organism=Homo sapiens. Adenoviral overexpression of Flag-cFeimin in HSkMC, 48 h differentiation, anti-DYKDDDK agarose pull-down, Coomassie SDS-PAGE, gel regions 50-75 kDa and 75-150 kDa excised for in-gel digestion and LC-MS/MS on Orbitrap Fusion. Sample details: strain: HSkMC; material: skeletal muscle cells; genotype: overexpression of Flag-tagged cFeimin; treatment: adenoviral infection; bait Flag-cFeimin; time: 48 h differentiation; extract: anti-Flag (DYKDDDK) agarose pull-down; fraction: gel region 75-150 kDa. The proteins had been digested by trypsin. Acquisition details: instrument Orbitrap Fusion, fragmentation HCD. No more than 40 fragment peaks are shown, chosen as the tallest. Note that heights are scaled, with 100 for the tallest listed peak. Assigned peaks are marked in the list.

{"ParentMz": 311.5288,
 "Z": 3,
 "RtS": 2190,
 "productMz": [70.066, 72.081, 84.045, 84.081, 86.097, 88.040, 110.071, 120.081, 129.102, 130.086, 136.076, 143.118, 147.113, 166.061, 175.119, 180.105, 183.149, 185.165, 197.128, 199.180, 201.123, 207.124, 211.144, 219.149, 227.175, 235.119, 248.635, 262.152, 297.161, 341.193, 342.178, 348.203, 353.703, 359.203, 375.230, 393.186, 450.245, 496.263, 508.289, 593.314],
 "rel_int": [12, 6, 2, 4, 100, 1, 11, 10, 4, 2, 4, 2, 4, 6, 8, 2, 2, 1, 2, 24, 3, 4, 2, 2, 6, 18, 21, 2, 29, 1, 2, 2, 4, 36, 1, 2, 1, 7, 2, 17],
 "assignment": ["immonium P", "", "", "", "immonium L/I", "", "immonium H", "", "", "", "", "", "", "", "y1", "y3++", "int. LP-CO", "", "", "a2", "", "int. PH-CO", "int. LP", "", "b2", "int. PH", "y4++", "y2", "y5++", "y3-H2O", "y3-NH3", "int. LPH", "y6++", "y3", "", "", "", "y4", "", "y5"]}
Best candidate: LLLPHPSR
Estimated confidence: secure
Elemental formula: C43H73N13O10
Precursor mass error: +4.5 ppm
Intensity explained: 84%
Bonds covered: 6 of 7
Taxon: Homo sapiens
Observed mass: 931.565 Da
Order taken from the database: none